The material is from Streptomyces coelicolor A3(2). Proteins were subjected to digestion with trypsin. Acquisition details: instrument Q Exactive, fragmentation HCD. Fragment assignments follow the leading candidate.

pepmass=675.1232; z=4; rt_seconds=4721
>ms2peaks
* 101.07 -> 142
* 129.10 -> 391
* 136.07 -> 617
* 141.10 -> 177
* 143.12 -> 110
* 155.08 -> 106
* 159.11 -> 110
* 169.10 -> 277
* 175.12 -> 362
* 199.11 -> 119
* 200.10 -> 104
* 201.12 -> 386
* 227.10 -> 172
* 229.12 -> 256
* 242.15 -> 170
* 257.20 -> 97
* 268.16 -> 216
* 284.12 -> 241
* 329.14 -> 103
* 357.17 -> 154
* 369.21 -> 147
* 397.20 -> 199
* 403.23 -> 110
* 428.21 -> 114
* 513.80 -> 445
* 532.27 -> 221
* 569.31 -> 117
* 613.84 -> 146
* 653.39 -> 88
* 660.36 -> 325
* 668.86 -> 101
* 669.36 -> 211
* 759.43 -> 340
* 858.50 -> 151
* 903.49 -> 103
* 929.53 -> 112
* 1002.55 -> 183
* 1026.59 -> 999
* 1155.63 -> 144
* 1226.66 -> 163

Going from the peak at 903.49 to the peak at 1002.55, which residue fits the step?
Difference 99.06, in line with valine (V) (residue mass 99.07).

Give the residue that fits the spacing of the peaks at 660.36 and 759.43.
Observed difference: 99.07. Matching residue: valine (V). Residue mass: 99.07.

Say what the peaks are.
175.12  y(1)+ +R
403.23  y(3)+ +LD
532.27  y(4)+ +E
660.36  y(5)+ +K
759.43  y(6)+ +V
858.50  y(7)+ +V
929.53  y(8)+ +A
1026.59  y(9)+ +P
513.80  y(9)++
1155.63  y(10)+ +E
1226.66  y(11)+ +A
613.84  y(11)++
257.20  b(2)+ +KK
129.10  b(2)++
242.15  b(4)++ +PE
653.39  b(6)+ +GI
903.49  b(8)+ +YS
1002.55  b(9)+ +V
569.31  y(10)-H2O++
668.86  y(12)-H2O++
669.36  y(12)-NH3++
141.10  internal PA-CO
169.10  internal PA
199.11  internal PE-CO
200.10  internal QA
201.12  internal ID-CO
227.10  internal PE
229.12  internal ID
268.16  internal PAV
284.12  internal PEG
329.14  internal QAE
357.17  internal DLQ
397.20  internal PEGI
428.21  internal DLQA
101.07  Imm-Q
136.07  Imm-Y

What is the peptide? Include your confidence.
{"KKPEGIYSVIDLQAEPAVVKELDR": 0.99}

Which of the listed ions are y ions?
y1, y3, y4, y5, y6, y7, y8, y9, y10 and y11.

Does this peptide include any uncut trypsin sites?
2 found, after K1 and K20.

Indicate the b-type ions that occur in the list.
b2, b4, b6, b8 and b9.

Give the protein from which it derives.
Small ribosomal subunit protein bS6 (rpsF, Q9X8U2), residues 54 to 77.